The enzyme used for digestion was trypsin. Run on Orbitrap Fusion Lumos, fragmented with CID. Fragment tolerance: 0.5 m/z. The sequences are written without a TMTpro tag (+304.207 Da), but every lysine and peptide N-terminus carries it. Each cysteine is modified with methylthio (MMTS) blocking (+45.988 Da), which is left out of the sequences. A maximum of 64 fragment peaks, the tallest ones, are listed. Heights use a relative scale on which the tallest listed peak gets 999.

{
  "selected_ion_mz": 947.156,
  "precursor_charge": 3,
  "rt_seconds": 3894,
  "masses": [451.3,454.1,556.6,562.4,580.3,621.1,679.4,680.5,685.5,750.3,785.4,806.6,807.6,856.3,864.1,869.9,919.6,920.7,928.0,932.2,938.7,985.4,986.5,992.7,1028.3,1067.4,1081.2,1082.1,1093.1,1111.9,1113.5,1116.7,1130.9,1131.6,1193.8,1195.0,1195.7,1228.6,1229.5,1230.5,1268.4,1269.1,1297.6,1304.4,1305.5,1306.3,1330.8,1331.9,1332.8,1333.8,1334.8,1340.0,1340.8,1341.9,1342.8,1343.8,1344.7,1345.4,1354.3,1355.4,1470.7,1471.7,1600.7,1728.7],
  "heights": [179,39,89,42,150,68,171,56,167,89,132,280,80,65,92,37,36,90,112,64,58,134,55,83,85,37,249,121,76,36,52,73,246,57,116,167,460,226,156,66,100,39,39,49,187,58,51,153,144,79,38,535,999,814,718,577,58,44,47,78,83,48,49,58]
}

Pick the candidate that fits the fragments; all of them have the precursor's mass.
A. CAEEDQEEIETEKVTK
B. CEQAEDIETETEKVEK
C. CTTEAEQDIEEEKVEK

Answer: C, CTTEAEQDIEEEKVEK.

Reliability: very high, 99%
Fragment assignments: {"451.3": "y1", "580.3": "y2", "679.4": "y3", "1111.9": "y4", "556.6": "y4++", "621.1": "y5++", "685.5": "y6++", "750.3": "y7++", "806.6": "y8++", "864.1": "y9++", "928.0": "y10++", "992.7": "y11++", "1028.3": "y12++", "1193.8": "y15++", "454.1": "b1", "785.4": "b4", "985.4": "b6", "1113.5": "b7", "1228.6": "b8", "1470.7": "b10", "1728.7": "b12", "1081.2": "b13++", "1130.9": "b14++", "1195.0": "b15++", "562.4": "y2-H2O", "680.5": "y3 isotope", "986.5": "b6 isotope", "1229.5": "b8 isotope", "1471.7": "b10 isotope"}